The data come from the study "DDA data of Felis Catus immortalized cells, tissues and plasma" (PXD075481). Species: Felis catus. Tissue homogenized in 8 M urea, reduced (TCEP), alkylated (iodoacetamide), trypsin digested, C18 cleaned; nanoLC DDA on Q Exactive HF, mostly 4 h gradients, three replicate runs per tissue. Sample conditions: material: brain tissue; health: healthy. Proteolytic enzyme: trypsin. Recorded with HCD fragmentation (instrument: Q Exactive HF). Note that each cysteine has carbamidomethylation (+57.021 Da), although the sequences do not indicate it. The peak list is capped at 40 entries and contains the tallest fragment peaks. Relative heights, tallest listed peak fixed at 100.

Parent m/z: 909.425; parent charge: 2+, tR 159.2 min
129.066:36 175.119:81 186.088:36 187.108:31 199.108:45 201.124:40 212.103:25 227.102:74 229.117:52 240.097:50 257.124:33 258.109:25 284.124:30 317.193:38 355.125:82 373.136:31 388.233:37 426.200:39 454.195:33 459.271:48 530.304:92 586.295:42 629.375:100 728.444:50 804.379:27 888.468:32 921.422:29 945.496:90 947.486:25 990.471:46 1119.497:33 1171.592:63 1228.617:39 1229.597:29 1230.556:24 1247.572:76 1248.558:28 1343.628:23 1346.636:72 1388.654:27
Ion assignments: 175.119 y1, 804.379 y7, 990.471 y8, 1119.497 y9, 1247.572 y10, 1346.636 y11, 258.109 b2, 373.136 b3, 1230.556 y10-NH3, 240.097 b2-H2O, 355.125 b3-H2O, 454.195 b4-H2O
What it could be:
  EQDVVQEWQETSPSR	very high, 99%
Mods: none
Molecular formula: C76H116N22O30
Calculated mass: 1816.8228 Da
Share of listed intensity explained: 32%
Backbone bonds with an ion: 8 of 14
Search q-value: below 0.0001
Taxon: Felis catus
Neutral mass: 1816.835 Da